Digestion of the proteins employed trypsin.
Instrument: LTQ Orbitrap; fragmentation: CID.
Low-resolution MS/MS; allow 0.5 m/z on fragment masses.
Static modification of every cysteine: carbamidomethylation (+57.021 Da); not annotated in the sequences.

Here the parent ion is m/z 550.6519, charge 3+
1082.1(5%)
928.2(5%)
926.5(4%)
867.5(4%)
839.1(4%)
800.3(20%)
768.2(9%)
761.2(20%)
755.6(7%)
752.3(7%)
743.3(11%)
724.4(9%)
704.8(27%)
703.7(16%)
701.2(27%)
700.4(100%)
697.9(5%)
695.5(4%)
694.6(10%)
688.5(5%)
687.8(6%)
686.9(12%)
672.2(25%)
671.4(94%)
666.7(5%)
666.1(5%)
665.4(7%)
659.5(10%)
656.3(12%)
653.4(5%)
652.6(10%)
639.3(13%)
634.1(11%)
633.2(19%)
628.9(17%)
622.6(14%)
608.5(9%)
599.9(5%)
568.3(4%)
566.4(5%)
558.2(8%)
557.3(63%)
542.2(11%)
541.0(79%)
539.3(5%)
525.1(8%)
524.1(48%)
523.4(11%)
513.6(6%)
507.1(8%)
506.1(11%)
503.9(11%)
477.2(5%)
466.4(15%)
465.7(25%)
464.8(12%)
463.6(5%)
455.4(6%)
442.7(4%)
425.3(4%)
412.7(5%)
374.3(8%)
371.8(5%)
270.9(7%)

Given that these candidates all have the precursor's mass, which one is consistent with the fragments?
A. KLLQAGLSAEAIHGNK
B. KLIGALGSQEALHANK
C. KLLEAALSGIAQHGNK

Pick A, KLLQAGLSAEAIHGNK. For the b and y ions, the match counts are 16 for A, 8 for B and 8 for C.

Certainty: high
Peak identities: 466.4 is b4-NH3; 506.1 is b10(2+); 568.3 is y5; 639.3 is y6; 704.8 is y14(2+); 724.4 is b7; 768.2 is y7; 926.5 is y9